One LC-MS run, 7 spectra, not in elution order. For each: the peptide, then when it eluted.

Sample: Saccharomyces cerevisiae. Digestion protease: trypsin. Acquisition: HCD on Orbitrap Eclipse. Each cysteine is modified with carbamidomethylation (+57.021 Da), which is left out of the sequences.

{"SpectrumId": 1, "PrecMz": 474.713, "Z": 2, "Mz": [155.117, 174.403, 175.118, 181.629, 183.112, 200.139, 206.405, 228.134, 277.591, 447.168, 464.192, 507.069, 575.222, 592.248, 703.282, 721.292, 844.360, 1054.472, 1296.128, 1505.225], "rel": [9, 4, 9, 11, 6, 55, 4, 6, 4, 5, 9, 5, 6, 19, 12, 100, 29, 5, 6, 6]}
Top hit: NIEQCER
Conf.: 99%
Peak labels: y1 175.118 | a2 200.139 | b2 228.134 | y3-17 447.168 | y3 464.192 | y4-17 575.222 | y4 592.248 | y5-18 703.282 | y5 721.292
RT (min): 2.3

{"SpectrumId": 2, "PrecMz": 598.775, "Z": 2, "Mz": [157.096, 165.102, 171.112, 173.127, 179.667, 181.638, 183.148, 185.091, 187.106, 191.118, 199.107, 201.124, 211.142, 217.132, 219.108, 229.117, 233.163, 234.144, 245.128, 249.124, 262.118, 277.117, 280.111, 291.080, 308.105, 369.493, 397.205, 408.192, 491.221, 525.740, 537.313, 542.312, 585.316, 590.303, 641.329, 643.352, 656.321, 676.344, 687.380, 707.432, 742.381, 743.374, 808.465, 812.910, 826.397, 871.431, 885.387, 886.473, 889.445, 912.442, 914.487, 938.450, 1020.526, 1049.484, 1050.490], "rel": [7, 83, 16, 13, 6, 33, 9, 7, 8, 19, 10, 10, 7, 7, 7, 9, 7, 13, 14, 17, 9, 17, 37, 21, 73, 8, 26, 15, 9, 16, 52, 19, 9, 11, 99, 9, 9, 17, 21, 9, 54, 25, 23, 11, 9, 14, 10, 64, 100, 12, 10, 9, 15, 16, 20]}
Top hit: FCFTPFYSK
Conf.: 99%
Peak labels: y2 234.144 | a2 280.111 | b2 308.105 | y3 397.205 | int PFY 408.192 | y5 641.329 | y6 742.381 | y7-18 871.431 | y7 889.445 | y8 1049.484 | y8 13C 1050.490
RT (min): 49.4

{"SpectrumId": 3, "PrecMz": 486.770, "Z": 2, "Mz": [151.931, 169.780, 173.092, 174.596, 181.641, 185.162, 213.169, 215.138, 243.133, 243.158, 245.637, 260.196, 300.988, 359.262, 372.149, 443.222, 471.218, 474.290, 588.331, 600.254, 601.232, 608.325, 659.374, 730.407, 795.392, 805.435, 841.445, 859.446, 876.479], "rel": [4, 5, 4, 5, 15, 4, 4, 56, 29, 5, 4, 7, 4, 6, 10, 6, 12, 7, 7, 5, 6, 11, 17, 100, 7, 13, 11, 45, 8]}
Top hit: IEAANDVIK
Conf.: 99%
Peak labels: a2 215.138 | b2 243.133 | y2 260.196 | y3 359.262 | int AAND 372.149 | y4 474.290 | y5 588.331 | y6 659.374 | y7 730.407 | y8-18 841.445 | y8 859.446
RT (min): 19.3

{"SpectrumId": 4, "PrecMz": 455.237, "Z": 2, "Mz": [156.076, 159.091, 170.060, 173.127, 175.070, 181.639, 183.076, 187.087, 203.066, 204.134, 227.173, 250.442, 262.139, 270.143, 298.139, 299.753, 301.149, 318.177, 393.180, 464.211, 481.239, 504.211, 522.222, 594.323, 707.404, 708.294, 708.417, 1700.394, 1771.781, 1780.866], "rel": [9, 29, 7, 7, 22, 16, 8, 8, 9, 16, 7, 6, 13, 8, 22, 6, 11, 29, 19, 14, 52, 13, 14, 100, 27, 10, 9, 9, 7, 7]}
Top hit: DSILYNGK
Conf.: 99%
Peak labels: a2 175.070 | b2 203.066 | y2 204.134 | int IL 227.173 | b3-18 298.139 | y3-17 301.149 | y3 318.177 | y4-17 464.211 | y4 481.239 | y5 594.323 | y6 707.404
RT (min): 19.7

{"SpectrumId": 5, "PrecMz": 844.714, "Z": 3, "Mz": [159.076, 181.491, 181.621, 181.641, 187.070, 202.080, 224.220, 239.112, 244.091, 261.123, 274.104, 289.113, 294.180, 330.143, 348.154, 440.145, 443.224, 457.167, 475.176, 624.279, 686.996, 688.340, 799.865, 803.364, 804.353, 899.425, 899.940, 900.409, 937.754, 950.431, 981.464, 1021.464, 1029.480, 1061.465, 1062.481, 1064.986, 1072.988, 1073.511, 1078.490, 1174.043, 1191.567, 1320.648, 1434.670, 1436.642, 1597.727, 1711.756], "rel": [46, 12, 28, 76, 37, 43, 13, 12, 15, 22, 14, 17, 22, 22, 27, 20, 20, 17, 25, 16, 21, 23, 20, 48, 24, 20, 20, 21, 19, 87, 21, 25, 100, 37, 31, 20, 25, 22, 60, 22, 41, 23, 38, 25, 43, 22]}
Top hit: GESNSPYSIYDQLQFDQEHFK
Conf.: 99%
Peak labels: a2 159.076 | b2 187.070 | int SN 202.080 | int DQ 244.091 | int PY 261.123 | b3 274.104 | int SNS 289.113 | y2 294.180 | int SPY-18 330.143 | int SPY 348.154 | b5-18 457.167 | b5 475.176 | y5 688.340 | y6 803.364 | y14^2 899.425 | y7 950.431 | y16^2 1029.480 | y8-17 1061.465 | y17^2 1072.988 | y8 1078.490 | y9 1191.567 | y11 1434.670 | b13-18 1436.642 | y12 1597.727 | b15-18 1711.756
RT (min): 52.0

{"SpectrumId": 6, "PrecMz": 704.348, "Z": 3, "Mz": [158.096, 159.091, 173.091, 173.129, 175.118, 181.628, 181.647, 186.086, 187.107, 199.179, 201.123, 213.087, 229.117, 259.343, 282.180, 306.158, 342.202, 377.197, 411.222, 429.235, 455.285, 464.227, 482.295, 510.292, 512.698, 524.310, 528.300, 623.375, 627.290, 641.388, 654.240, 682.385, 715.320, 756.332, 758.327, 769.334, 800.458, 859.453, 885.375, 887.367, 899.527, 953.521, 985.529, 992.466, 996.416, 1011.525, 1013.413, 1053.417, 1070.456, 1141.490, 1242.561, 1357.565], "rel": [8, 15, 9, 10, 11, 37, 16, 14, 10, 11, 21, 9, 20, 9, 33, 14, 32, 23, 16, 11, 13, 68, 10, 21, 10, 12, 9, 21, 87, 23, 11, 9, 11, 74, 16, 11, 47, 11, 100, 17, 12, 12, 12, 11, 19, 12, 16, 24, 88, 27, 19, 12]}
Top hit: VSILDILDTAGQEEYSAMR
Conf.: 99%
Peak labels: int TA 173.091 | int SI-28 173.129 | y1 175.118 | int GQ 186.086 | b2 187.107 | int SI 201.123 | int LD 229.117 | b3-18 282.180 | y2 306.158 | int ILD 342.202 | y3 377.197 | int SILD 429.235 | int ILDI 455.285 | y4 464.227 | b5-18 510.292 | b5 528.300 | b6-18 623.375 | y5 627.290 | b6 641.388 | y6 756.332 | y7 885.375 | y8-17 996.416 | y9-17 1053.417 | y9 1070.456 | y10 1141.490 | y12 1357.565
RT (min): 63.4

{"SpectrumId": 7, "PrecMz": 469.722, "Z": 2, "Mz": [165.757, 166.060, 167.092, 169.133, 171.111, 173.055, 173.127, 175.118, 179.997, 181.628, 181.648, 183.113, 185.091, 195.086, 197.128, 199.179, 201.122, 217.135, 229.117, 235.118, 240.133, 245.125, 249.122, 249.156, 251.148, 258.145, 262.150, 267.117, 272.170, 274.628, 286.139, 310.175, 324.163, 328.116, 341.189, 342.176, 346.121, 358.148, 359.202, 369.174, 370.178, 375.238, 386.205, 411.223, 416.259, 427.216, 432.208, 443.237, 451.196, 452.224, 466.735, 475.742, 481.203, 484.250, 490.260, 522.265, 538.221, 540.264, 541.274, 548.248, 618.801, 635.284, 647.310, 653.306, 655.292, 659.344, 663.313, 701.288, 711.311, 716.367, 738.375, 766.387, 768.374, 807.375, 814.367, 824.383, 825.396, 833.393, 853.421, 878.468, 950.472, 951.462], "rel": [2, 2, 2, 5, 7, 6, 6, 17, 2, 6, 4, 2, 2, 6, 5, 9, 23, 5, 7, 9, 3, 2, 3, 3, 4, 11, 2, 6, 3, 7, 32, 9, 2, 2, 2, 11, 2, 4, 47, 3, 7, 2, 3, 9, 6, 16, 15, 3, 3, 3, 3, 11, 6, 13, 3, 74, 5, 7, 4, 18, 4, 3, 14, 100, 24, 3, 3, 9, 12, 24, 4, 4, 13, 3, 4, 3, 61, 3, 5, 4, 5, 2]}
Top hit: DGLMYPSR
Conf.: 99%
Peak labels: b2 173.055 | y1 175.118 | y2-17 245.125 | a3 258.145 | y2 262.150 | b3 286.139 | y3-18 341.189 | y3-17 342.176 | y3 359.202 | y4 522.265 | y5 653.306 | y6 766.387
RT (min): 25.4